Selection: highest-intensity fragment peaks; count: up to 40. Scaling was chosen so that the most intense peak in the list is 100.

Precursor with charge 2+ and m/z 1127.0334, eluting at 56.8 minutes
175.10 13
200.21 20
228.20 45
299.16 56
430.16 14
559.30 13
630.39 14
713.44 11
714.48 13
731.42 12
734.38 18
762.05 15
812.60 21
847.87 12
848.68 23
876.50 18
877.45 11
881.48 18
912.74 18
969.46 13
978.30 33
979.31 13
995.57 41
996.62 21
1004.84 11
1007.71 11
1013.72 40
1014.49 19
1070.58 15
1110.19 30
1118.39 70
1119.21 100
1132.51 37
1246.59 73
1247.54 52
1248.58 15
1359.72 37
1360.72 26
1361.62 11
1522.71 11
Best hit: NLAMEATYINHNFSQQCLR - 99%
Mods: none
Precursor mass error: +2.5 ppm
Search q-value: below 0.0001
Measured neutral mass: 2252.052 Da
Order not shown by the fragments: N1-L2, S14-L18
Peak labels:
- 175.10: y1
- 200.21: a2
- 228.20: b2
- 299.16: b3
- 430.16: b4
- 559.30: b5
- 630.39: b6
- 713.44: b7-18
- 714.48: b7-17
- 731.42: b7
- 734.38: y6
- 762.05: y12(2+)
- 812.60: y13(2+)
- 847.87: y14(2+)
- 876.50: b8-18
- 881.48: y7
- 912.74: y15(2+)
- 978.30: y16(2+)
- 995.57: y8
- 996.62: y8+i
- 1013.72: y17(2+)
- 1118.39: parent-18(2+)
- 1132.51: y9
- 1246.59: y10
- 1247.54: y10+i
- 1359.72: y11
- 1360.72: y11+i
- 1522.71: y12

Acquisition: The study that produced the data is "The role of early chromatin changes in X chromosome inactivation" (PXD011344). organism=Mus musculus. Recorded for this sample: strain: TX1072 female embryonic stem cell line or derived clone; material: embryonic stem cell nuclear extract; extract: anti-FLAG immunoprecipitation, on-bead digest. Cleaved with trypsin. Mass spectrometer Orbitrap Fusion, fragmentation HCD. Low-resolution MS/MS; allow 0.5 m/z on fragment masses.